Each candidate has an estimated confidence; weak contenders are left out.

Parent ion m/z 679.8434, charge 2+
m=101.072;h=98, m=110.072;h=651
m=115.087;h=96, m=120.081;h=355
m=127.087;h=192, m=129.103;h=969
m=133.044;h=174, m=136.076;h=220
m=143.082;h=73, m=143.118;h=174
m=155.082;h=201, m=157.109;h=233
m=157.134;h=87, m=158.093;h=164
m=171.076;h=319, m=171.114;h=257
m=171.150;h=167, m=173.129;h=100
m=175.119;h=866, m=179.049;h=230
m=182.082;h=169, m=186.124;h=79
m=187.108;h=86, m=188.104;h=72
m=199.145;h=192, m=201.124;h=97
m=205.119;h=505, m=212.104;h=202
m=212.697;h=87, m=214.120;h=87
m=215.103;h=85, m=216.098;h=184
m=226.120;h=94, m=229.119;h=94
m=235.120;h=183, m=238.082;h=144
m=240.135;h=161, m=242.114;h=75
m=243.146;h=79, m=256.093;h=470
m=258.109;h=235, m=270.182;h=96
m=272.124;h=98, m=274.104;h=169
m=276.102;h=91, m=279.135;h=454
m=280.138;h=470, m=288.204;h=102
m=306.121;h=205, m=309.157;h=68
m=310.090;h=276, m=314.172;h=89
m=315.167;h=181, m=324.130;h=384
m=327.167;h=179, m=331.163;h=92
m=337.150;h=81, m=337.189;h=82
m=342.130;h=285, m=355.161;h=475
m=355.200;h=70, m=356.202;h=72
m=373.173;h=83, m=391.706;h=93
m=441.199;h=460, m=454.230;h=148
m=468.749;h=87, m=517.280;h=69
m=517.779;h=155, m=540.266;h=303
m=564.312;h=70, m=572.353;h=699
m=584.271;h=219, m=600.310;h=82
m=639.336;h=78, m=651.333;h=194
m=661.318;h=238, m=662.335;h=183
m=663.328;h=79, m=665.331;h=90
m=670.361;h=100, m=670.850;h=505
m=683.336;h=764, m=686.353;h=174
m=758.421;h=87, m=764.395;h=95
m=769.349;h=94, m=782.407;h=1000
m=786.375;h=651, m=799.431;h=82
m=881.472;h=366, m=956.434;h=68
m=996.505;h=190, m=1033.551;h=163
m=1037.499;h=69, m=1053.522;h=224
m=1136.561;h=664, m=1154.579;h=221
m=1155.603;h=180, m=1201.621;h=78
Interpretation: GGKPDEVVVDGTVS
How sure: 0.99
Modifications: none; Precursor mass error: -0.2 ppm; Cleavages seen: 9 of 13; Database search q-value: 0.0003; From protein: Collagen alpha-1(XIV) chain (COL14A1, Q05707); Position in protein: 392-405; Stretches of unproven order: G2-K3, P4-E6, V13-S14
Fragment ions:
  205.119 y(2)
  651.333 y(13)^2+
  243.146 b(3)
  584.271 b(6)
  683.336 b(7)
  782.407 b(8)
  391.706 b(8)^2+
  881.472 b(9)
  996.505 b(10)
  1053.522 b(11)
  1154.579 b(12)
  187.108 y(2)-H2O
  226.120 b(3)-NH3
  665.331 b(7)-H2O
  764.395 b(8)-H2O
  1136.561 b(12)-H2O
  256.093 internal DGT-H2O
  272.124 internal VDG
  274.104 internal DGT
  314.172 internal VVD
  342.130 internal PDE
  373.173 internal VDGT
  441.199 internal PDEV
  540.266 internal PDEVV
  639.336 internal PDEVVV

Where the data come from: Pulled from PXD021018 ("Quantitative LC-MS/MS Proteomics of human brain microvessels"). The sample was obtained from Homo sapiens. Conditions of this sample: material: brain microvessels; extract: tryptic peptides (FASP). The sample was digested using trypsin. Tandem mass spectra were obtained on Q Exactive HF by means of HCD fragmentation.